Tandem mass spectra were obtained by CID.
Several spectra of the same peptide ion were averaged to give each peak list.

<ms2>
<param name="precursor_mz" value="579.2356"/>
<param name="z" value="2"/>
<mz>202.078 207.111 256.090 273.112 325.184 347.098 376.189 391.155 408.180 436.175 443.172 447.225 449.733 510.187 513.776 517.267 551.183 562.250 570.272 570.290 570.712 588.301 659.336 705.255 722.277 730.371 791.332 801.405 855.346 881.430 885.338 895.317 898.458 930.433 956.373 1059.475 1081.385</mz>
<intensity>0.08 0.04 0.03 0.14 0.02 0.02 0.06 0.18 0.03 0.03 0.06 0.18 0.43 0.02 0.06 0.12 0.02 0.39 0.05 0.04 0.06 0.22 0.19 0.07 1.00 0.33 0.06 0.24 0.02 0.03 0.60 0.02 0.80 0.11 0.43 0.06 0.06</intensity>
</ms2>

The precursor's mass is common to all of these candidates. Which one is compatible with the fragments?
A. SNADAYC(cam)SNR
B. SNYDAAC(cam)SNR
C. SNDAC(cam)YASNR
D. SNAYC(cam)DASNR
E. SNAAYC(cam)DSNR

Result: D, SNAYC(cam)DASNR.

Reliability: confident
Explained peaks:
y6	722.277
y7	885.338
y8	956.373
y5	562.250
y4	447.225
b3	273.112
b2	202.078
y6-NH3	705.255
precursor-NH3^2	570.712
y7^2	443.172
y3	376.189
a4	408.180
b3-NH3	256.090
b4	436.175
internal C(cam)DA	347.098